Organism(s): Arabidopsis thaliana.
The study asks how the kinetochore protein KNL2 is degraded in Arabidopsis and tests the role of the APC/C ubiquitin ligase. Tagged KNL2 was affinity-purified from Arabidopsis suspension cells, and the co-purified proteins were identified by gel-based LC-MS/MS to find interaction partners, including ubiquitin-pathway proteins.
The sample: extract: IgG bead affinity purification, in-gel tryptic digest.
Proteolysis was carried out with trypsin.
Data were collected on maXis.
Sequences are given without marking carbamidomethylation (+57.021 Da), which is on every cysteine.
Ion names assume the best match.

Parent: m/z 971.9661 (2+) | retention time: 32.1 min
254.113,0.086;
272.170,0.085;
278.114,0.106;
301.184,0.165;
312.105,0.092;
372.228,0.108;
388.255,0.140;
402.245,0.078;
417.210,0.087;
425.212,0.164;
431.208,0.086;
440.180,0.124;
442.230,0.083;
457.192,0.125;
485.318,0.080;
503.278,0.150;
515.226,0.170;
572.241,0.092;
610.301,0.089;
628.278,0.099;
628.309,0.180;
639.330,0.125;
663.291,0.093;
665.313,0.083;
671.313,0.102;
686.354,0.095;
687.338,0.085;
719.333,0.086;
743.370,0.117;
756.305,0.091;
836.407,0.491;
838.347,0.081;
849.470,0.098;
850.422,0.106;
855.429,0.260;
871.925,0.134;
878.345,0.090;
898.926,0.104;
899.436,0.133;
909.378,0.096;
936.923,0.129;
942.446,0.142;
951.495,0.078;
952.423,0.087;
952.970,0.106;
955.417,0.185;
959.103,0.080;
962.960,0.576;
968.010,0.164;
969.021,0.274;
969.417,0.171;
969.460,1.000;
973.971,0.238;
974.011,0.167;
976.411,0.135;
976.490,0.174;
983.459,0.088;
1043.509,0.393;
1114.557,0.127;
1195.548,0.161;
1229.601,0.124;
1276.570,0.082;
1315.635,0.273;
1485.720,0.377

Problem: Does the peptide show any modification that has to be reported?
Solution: The answer is no.

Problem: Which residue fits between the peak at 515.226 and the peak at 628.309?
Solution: The observed gap, 113.083, agrees with the residue mass of leucine or isoleucine (L/I), 113.084.

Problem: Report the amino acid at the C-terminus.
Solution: It is lysine (K).

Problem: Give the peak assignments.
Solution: [(388.26, "y3"), (503.28, "y4"), (855.43, "y8"), (942.45, "y9"), (1043.51, "y10"), (1114.56, "y11"), (1315.64, "y13"), (1485.72, "y15"), (743.37, "y15++"), (836.41, "y16++"), (871.93, "y17++"), (515.23, "b5"), (628.31, "b6"), (898.93, "b18++"), (254.11, "b3-H2O"), (610.30, "b6-H2O"), (983.46, "b10-H2O"), (962.96, "p-H2O++")]

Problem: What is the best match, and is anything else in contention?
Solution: EAAWGISNATSGGTHDQIK
Match probability: 99%
Could also be: none close

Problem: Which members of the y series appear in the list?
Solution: y3, y4, y8, y9, y10, y11, y13, y15, y16 and y17.

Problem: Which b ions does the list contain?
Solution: b5, b6 and b18.

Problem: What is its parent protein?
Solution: Importin subunit alpha-3 (IMPA3, O04294), residues 391 to 409 (not unique: other genes encoding it, 2).

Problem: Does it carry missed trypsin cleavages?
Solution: No, none.